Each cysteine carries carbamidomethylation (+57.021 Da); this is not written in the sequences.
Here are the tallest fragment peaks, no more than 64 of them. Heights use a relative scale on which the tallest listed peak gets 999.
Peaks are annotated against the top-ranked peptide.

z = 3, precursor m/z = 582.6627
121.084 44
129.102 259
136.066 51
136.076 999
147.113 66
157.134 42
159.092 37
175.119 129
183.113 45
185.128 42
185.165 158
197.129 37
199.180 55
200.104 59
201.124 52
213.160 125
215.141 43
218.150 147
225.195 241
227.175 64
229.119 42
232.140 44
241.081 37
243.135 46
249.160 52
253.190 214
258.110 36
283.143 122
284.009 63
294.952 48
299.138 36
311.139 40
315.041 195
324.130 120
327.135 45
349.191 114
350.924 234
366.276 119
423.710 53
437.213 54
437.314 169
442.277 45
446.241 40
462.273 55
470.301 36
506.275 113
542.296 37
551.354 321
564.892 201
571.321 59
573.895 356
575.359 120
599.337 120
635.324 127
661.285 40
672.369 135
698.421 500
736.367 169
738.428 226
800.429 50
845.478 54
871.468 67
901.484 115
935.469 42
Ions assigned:
y1+ +K 147.11
y2+ +A 218.15
y3+ +M 349.19
y4+ +I 462.27
y5+ +L 575.36
y6+ +Y 738.43
y7+ +Y 901.48
b2+ +DL 229.12
b5+ +KEL 599.34
b7+ +VF 845.48
b13++ 800.43
y1-H2O+ 129.10
a2+ 201.12
KELV internal 470.30
imm Y 136.08
Top candidate: DLKELVFYYLIMAK
Confidence: good
Backbone bonds with an ion: 9 of 13; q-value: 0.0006; Protein match: Alpha-2-macroglobulin (A2M, Q7SIH1); Protein positions: 489-502; Protein's organism: Bos taurus

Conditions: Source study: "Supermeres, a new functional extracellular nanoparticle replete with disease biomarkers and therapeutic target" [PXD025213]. Sample: Homo sapiens. Proteolytic enzyme: trypsin. Instrument = Q Exactive Plus; fragmentation = HCD.